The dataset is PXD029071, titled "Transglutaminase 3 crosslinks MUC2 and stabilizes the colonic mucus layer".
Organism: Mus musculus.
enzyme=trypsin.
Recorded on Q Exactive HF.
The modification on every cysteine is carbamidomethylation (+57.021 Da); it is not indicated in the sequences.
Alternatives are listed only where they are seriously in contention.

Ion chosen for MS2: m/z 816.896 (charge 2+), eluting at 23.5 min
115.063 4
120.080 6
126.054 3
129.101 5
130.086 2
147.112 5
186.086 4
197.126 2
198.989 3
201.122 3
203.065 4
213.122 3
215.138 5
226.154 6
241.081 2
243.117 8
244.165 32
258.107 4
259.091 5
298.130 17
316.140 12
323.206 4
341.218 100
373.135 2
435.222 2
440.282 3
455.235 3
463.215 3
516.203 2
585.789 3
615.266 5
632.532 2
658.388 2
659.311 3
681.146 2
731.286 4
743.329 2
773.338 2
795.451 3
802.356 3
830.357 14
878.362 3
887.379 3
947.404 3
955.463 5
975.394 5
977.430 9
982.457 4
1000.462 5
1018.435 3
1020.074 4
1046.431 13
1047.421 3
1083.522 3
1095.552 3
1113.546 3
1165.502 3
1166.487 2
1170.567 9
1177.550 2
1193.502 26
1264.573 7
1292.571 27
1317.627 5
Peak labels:
147.112  y1 +K
244.165  y2 +P
341.218  y3 +P
440.282  y4 +V
658.388  y6 +AF
795.451  y7 +H
955.463  y8 +C
1083.522  y9 +Q
1170.567  y10 +S
585.789  y10(2+)
1317.627  y11 +F
659.311  y11(2+)
203.065  b2 +DS
463.215  b4 +LF
975.394  b8
1046.431  b9 +A
1193.502  b10 +F
1292.571  b11 +V
129.101  y1-H2O
130.086  y1-NH3
226.154  y2-H2O
323.206  y3-H2O
435.222  a4
947.404  a8
1018.435  a9
1165.502  a10
1264.573  a11
197.126  internal-VP
201.122  internal-SL
455.235  internal-HAFV
516.203  internal-CHAF
120.080  immonium F
Match: DSLFSQCHAFVPPK - 99%
Modifications: only the fixed ones
Elemental formula: C74H109N19O21S
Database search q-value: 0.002
Cleavage: one end was not made by the enzyme
Residues whose order the peaks leave open: D1-S2